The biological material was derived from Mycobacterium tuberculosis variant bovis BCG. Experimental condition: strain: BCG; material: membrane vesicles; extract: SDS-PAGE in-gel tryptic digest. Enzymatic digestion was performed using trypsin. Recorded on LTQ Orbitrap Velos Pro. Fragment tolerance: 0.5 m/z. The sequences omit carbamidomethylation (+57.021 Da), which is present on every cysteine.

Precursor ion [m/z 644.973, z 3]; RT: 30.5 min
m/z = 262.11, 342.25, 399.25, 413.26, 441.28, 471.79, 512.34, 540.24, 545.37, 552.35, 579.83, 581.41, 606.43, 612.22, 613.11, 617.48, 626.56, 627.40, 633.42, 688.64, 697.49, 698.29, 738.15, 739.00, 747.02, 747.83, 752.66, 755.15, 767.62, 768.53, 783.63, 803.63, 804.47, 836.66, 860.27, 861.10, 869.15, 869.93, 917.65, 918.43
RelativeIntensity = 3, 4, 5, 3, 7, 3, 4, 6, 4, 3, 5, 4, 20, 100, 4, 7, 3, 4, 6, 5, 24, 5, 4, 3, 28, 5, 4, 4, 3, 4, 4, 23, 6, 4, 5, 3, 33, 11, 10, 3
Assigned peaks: 262.11 = y2, 399.25 = y3, 512.34 = y4, 626.56 = y5, 471.79 = y8^2+, 545.37 = y9^2+, 617.48 = y11^2+, 697.49 = y12^2+, 747.02 = y13^2+, 803.63 = y14^2+, 869.15 = y15^2+, 917.65 = y16^2+, 612.22 = y16^3+, 441.28 = b4, 606.43 = y16-17^3+ or y16-18^3+
Match: VPMLVCGSFSDNNLHSR, almost certain, 99%
Share of listed intensity explained: 71%; Bonds covered: 12 of 16; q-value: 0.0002; Residues whose order the peaks leave open: G7-S8, S10-N12, S16-R17